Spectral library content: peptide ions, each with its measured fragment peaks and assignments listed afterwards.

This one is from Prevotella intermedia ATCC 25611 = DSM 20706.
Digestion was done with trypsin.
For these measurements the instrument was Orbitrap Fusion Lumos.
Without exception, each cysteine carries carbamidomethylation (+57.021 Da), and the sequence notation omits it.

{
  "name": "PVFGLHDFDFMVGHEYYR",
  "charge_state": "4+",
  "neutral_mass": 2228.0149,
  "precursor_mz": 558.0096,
  "mz": [110.0710, 120.0805, 169.1332, 175.1187, 183.1489, 197.1282, 211.1438, 219.1490, 235.1074, 253.0930, 263.1023, 282.1811, 304.1650, 326.1840, 374.2071, 378.1292, 383.6972, 384.1767, 401.2180, 412.6876, 417.2488, 423.1980, 445.2440, 455.2394, 462.2217, 486.3069, 487.2915, 501.2449, 514.3020, 514.7446, 527.7416, 530.3328, 570.2662, 572.5797, 572.9144, 574.2815, 601.2756, 629.2811, 629.6158, 630.2867, 658.7896, 678.3040, 711.3259, 711.6606, 732.3223, 767.3444, 789.8361, 790.3371, 824.3665, 832.3604, 858.3653, 858.8666, 923.4341, 931.4288, 943.9195, 979.4266, 1028.4785, 1054.4733, 1078.4952, 1110.4667, 1175.5466, 1209.5343, 1267.5603, 1316.5667],
  "I": [45, 24, 92, 8, 11, 29, 13, 8, 8, 9, 10, 8, 9, 9, 21, 11, 10, 29, 9, 20, 7, 6, 17, 6, 15, 7, 12, 28, 6, 12, 8, 15, 13, 26, 31, 6, 15, 12, 18, 59, 9, 52, 17, 25, 12, 25, 22, 24, 100, 20, 15, 17, 40, 6, 8, 19, 8, 12, 7, 13, 11, 8, 6, 5],
  "ann": ["imm H", "imm F", "a2", "y1", "", "b2", "", "", "int DF-CO", "int HD", "int DF", "", "int VFG", "b6++", "", "int DFD", "b7++", "y5++", "b4", "y6++", "int VFGL", "int GLHD", "", "int FGLH", "y7++", "a5", "", "y3", "b5", "b9++", "y8++", "", "", "y13+++", "y13+++ isotope", "", "y9++", "y15+++", "y15+++ isotope", "y4", "y10++", "y16+++", "y17+++", "y17+++ isotope", "y11++", "y5", "y12++", "y12++ isotope", "y6", "", "y13++", "y13++ isotope", "y7", "", "", "", "b9", "y8", "", "", "b10", "", "", "y10"]
}
Certainty: 99%

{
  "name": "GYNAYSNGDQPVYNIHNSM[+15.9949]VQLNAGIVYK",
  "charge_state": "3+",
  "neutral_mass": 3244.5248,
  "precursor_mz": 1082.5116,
  "mz": [120.0805, 129.1017, 136.0752, 147.1124, 148.8960, 148.9034, 148.9108, 148.9272, 148.9352, 148.9423, 148.9500, 158.0919, 175.1189, 186.0868, 193.0967, 221.0918, 235.1077, 243.1084, 292.1654, 310.1758, 335.1347, 349.1499, 361.1501, 374.1299, 378.1768, 389.1441, 406.1716, 409.2434, 453.1754, 474.2332, 522.3305, 524.2131, 569.2359, 579.3480, 610.2839, 650.3846, 724.3779, 747.3976, 764.4286, 795.4080, 828.8991, 877.5139, 990.5006, 1056.5603, 1088.5615, 1089.0642, 1104.6366, 1135.5626, 1144.5703, 1239.6036, 1255.6339, 1275.6974, 1299.6284, 1307.1487, 1308.1593, 1338.7106, 1339.6573, 1341.1512, 1380.6790, 1388.7590, 1413.6720, 1453.7256, 1525.8099, 1589.8066],
  "I": [16, 41, 100, 27, 19, 17, 36, 79, 44, 16, 13, 21, 16, 30, 57, 51, 15, 17, 14, 72, 99, 31, 12, 15, 28, 18, 82, 54, 24, 33, 16, 35, 13, 27, 13, 12, 16, 20, 39, 14, 13, 35, 24, 27, 31, 65, 14, 16, 19, 13, 13, 17, 18, 21, 23, 16, 25, 15, 16, 17, 13, 17, 24, 35],
  "ann": ["", "y1-H2O", "imm Y", "y1", "", "", "", "", "", "", "", "int NA-CO", "", "int NA", "a2", "b2", "int AY", "int NAG", "y2-H2O", "y2", "b3", "int YNA", "", "int SNGD", "a4", "b4-NH3", "b4", "y3", "", "int PVYN", "y4", "", "b5", "y5", "", "y6", "int PVYNIH", "y7-NH3", "y7", "y14++", "", "y8", "y17++", "y19-CH4SO++", "y19++", "y19++ isotope", "y10", "", "", "", "", "", "", "", "", "y12", "", "", "", "y13-CH4SO", "", "", "y14-CH4SO", "y14"]
}
Certainty: 99%

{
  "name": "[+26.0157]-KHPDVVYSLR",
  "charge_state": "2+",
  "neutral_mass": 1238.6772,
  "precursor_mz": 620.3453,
  "mz": [86.0961, 110.0710, 110.0962, 127.1228, 129.1021, 136.0755, 136.0867, 138.0912, 155.1177, 159.0763, 164.0818, 169.0606, 175.1188, 176.1029, 182.0921, 197.1284, 201.1233, 228.0979, 231.1240, 231.1603, 235.1192, 247.1554, 248.1869, 249.1347, 257.1398, 264.1819, 274.1662, 275.1504, 292.1769, 312.1557, 474.7613, 534.2855, 538.2977, 543.2908, 556.2987, 611.8336, 637.3669, 678.3567, 736.4349, 756.3986, 851.4619, 930.5034, 931.4904, 948.5143, 978.5347, 994.4825, 1063.5524, 1085.5726],
  "I": [2, 7, 3, 7, 2, 2, 1, 2, 11, 2, 1, 1, 3, 1, 1, 1, 3, 1, 26, 3, 1, 7, 2, 3, 1, 1, 1, 8, 20, 1, 2, 5, 1, 6, 2, 7, 2, 2, 11, 1, 3, 1, 2, 100, 1, 2, 3, 7],
  "ann": ["imm L/I", "imm H", "", "a1", "", "imm Y", "", "", "b1", "", "", "", "y1", "", "", "", "int SL", "", "", "", "int HP", "", "", "", "", "a2", "b2-H2O", "b2-NH3", "b2", "int PDV", "y8++", "y9-H2O++", "y4", "y9++", "", "prec-NH3++", "y5", "", "y6", "", "y7", "y8-H2O", "y8-NH3", "y8", "", "", "", "y9"]
}
Certainty: 90%

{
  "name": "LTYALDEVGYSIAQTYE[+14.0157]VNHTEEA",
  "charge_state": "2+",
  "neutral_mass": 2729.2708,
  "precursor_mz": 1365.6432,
  "mz": [136.0754, 178.2471, 197.1282, 215.1387, 229.1180, 235.1076, 237.1230, 239.1137, 245.0768, 252.1091, 265.1180, 300.1554, 336.1553, 344.1455, 348.1920, 353.1569, 358.1610, 360.1919, 378.2028, 421.2447, 429.1981, 431.2294, 449.2396, 463.2186, 546.2554, 562.3234, 564.2666, 568.2355, 586.2468, 592.2609, 659.3390, 675.2974, 677.3503, 682.2787, 683.2660, 693.3077, 700.2898, 758.3435, 774.3662, 788.3836, 792.3779, 799.3586, 806.3931, 925.4105, 942.4167, 1105.4797, 1188.5206, 1206.5271, 1316.5703, 1317.5698, 1334.5829, 1387.6127, 1388.6130, 1389.5995, 1405.6213, 1518.7002, 1588.7173, 1605.7339, 1606.7389, 1768.7993, 1808.8083, 1825.8188, 1826.8248, 1925.8934],
  "I": [92, 30, 17, 34, 19, 41, 18, 18, 25, 33, 37, 19, 77, 27, 19, 20, 20, 91, 40, 35, 23, 30, 95, 47, 31, 16, 25, 23, 81, 21, 17, 38, 25, 24, 20, 26, 78, 19, 24, 25, 20, 45, 25, 16, 62, 41, 20, 44, 23, 35, 24, 15, 24, 15, 69, 31, 31, 56, 69, 17, 26, 71, 100, 27],
  "ann": ["imm Y", "", "b2-H2O", "b2", "int LD", "int YA", "int TY-CO", "int HT", "int DE", "int NH", "int TY", "int ALD", "int TYA", "int DEV", "int YAL", "int NHT", "int LDE", "b3-H2O", "b3", "a4", "int ALDE", "b4-H2O", "b4", "int YALD", "", "b5", "", "y5-H2O", "y5", "", "b6-H2O", "", "b6", "y6-H2O", "y6-NH3", "", "y6", "", "", "b7-H2O", "", "y7", "b7", "", "y8", "y9", "y10-H2O", "y10", "y11-H2O", "y11-NH3", "y11", "y12-H2O", "y12-H2O isotope", "", "y12", "y13", "y14-NH3", "y14", "y14 isotope", "y15", "y16-NH3", "y16", "y16 isotope", ""]
}
Certainty: 90%